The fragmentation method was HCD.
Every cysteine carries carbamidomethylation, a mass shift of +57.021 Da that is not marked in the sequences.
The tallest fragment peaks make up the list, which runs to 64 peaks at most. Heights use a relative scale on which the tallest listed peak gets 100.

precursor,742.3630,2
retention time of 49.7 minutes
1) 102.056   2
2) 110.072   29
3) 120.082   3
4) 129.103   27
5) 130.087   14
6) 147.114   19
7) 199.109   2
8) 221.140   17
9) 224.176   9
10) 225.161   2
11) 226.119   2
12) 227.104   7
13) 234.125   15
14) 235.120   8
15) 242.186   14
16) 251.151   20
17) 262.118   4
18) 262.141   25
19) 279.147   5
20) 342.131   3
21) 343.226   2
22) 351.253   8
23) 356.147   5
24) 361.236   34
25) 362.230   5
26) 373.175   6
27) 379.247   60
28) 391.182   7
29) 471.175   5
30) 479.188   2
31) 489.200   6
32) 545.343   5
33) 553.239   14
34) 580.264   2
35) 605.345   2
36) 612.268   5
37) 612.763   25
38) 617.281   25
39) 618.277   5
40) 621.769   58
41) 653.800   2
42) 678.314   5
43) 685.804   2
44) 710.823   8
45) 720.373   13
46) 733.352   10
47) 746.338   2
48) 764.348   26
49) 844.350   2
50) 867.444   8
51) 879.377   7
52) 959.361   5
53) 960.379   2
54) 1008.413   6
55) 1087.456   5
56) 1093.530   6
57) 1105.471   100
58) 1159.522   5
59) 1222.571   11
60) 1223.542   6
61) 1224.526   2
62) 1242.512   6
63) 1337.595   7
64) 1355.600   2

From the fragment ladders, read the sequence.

Precursor: m/z 742.3630; charge: 2+; neutral mass: 1482.711 Da.

y series, read from the C-terminus, starting from water plus a proton (19.018):
y1 147.114: +128.096 = K
y2 262.141: +115.027 = D
y3 391.182: +129.041 = E
y5 617.281: +226.099 = a gap that fits E + P (order open)
y6 764.348: +147.067 = F
y7 879.377: +115.029 = D
y8 1008.413: +129.036 = E
y9 1105.471: +97.058 = P
y10 1242.512: +137.041 = H
y11 1355.600: +113.088 = L/I
The gap from the last y ion to the whole peptide (MH+) is 128.12, which corresponds to K

Start at 1.007 (a proton) and follow the b series from the N-terminus:
b2 242.186: +241.179 = a gap that fits K + L/I (order open)
b3 379.247: +137.061 = H
b5 605.345: +226.098 = a gap that fits E + P (order open)
b6 720.373: +115.028 = D
b7 867.444: +147.071 = F
b9 1093.530: +226.086 = a gap that fits E + P (order open)
b10 1222.571: +129.041 = E
b11 1337.595: +115.024 = D
Subtract the last b ion from the whole peptide (MH+, less water): 128.11 = K

These singly charged ions give only part of the sequence: KLHPEDF<gap 226.086>EDK. Leu and Ile weigh the same, so both are written L.

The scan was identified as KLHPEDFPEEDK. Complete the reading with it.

Gap 226.086 -> PE (226.095)
Whole peptide: calculated 1482.699 Da, measured 1482.711.

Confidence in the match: secure, 99%
Matched peaks: 102.056: immonium E; 110.072: immonium H; 120.082: immonium F; 129.103: y1-18; 130.087: y1-17; 147.114: y1; 199.109: int(PE-28); 224.176: b2-18; 225.161: b2-17; 227.104: int(PE); 235.120: int(HP); 242.186: b2; 251.151: int(LH); 262.141: y2; 342.131: int(PED); 351.253: a3; 356.147: int(PEE); 361.236: b3-18; 373.175: y3-18; 379.247: b3; 391.182: y3; 471.175: int(PEED); 479.188: int(HPED); 489.200: int(PEDF); 553.239: y9^2; 605.345: b5; 612.763: y10-18^2; 617.281: y5; 621.769: y10^2; 678.314: y11^2; 720.373: b6; 733.352: p-18^2; 746.338: y6-18; 764.348: y6; 867.444: b7; 879.377: y7; 1008.413: y8; 1087.456: y9-18; 1093.530: b9; 1105.471: y9; 1222.571: b10; 1224.526: y10-18; 1242.512: y10; 1337.595: b11; 1355.600: y11